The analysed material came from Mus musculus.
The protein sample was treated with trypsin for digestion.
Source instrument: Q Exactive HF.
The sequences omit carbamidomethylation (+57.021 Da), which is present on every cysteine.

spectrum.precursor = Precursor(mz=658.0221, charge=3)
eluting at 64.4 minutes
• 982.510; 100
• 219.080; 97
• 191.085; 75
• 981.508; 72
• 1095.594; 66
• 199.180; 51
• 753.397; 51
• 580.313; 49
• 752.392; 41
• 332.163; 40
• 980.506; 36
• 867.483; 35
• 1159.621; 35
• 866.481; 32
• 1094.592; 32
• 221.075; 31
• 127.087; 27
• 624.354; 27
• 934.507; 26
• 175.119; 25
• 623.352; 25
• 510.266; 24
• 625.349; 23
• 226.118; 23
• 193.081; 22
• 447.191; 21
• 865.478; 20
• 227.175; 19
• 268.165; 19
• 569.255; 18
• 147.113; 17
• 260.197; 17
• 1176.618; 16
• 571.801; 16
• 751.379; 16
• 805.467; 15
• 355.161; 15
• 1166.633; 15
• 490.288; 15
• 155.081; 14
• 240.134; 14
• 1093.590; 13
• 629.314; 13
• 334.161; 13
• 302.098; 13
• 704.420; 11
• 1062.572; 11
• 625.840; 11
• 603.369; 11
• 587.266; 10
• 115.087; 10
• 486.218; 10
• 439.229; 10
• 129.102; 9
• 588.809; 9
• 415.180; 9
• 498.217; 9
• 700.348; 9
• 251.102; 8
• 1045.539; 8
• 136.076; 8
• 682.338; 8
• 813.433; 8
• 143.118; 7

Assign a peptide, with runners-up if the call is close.
IITN[Deamidated]GELAPQETTITEIK (prob. 0.90)

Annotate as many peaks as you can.
ion	m/z
a2	199.18
y10^2+	580.31
y10	1159.62
y8	934.51
b2	227.18
y1	147.11
y2	260.20
y10-NH3^2+	571.80
y7	805.47
internal PQE	355.16
y4	490.29
b6	629.31
internal N[Deamidated]GE	302.10
y6	704.42
y9	1062.57
y5	603.37
y1-H2O	129.10
internal N[Deamidated]GEL	415.18
y9-NH3	1045.54
b8	813.43

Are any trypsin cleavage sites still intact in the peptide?
None.

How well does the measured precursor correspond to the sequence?
Theoretical m/z 658.0210; mass error +1.7 ppm.

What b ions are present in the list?
b2, b6 and b8.

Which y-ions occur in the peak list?
y1, y2, y4, y5, y6, y7, y8, y9 and y10.